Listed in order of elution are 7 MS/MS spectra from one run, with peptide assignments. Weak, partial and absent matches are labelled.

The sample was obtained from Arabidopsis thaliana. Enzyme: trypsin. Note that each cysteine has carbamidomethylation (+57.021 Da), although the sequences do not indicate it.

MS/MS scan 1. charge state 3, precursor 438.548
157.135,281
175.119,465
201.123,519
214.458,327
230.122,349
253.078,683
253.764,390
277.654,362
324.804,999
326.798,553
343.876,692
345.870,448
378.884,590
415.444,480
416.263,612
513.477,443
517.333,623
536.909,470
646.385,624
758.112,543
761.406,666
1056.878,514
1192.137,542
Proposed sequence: no reliable match
Neutral mass: 1312.622 Da

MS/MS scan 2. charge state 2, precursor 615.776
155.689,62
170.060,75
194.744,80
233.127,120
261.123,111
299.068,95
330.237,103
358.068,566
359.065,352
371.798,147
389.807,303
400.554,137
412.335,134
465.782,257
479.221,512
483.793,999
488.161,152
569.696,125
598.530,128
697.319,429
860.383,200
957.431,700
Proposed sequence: WSPYSTCTTK
Confidence: 0.90
Other contenders: none close
Mods: only the fixed ones
Matched intensity: 32%
Protein match: Cysteine-rich PDZ-binding protein (At1g61780, A0A178W7E2)
Taxon: Arabidopsis thaliana
Neutral mass: 1229.537 Da
Peak assignments:
- y8 2+, 479.221
- y6, 697.319
- y7, 860.383
- y8, 957.431

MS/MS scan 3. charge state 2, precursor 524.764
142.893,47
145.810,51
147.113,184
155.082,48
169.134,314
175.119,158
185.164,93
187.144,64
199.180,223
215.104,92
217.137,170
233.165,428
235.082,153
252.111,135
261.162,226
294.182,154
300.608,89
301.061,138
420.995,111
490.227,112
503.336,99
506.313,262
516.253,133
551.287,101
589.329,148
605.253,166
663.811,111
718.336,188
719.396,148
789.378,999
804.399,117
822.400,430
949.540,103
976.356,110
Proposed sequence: not identified
Neutral mass: 1047.513 Da

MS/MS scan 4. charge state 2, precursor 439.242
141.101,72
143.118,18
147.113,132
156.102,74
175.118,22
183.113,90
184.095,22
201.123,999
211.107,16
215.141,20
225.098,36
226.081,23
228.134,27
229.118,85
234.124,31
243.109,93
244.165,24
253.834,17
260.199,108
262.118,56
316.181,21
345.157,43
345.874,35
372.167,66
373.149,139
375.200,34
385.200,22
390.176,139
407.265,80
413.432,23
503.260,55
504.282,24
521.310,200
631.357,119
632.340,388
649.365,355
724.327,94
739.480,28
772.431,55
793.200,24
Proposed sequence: DLQNLFK
Confidence: 0.65
Other contenders: other (0.35)
Neutral mass: 876.469 Da
Peak assignments:
- y1, 147.113
- a2, 201.123
- b2-H2O, 211.107
- internal NL, 228.134
- b2, 229.118
- internal QN, 243.109
- internal NLF, 375.200
- y3, 407.265
- internal QNLF, 503.260
- y4-NH3, 504.282
- y4, 521.310
- y5-NH3, 632.340
- y5, 649.365

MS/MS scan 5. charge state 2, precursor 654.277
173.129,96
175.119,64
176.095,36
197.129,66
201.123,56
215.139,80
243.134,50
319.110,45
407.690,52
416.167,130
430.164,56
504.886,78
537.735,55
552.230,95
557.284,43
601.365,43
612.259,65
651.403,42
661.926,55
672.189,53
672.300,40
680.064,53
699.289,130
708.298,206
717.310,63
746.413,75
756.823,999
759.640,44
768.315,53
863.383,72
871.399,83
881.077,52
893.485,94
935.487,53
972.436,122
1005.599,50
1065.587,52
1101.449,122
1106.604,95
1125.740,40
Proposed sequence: no confident match
Neutral mass: 1306.539 Da

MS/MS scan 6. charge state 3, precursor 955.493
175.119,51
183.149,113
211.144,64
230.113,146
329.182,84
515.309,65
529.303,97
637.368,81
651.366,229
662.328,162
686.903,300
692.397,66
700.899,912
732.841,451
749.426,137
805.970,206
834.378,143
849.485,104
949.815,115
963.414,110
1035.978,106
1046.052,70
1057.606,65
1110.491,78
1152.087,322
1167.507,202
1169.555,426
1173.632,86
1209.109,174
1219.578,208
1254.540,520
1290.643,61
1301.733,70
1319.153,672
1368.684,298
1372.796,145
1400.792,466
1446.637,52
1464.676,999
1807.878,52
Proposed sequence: none found
Neutral mass: 2863.457 Da

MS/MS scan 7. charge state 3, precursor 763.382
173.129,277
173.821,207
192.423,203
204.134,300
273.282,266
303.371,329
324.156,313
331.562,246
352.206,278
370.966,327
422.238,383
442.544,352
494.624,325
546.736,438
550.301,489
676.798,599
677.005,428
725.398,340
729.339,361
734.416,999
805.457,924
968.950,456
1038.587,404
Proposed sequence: ICESKPYFEESLAAIQAFGK
Confidence: 0.90
Other contenders: none close
Mods: only the fixed ones
Matched intensity: 40%
Neutral mass: 2287.124 Da
Peak assignments:
- y2, 204.134
- y4, 422.238
- y5, 550.301
- b11-H2O 2+, 676.798
- y7, 734.416
- y8, 805.457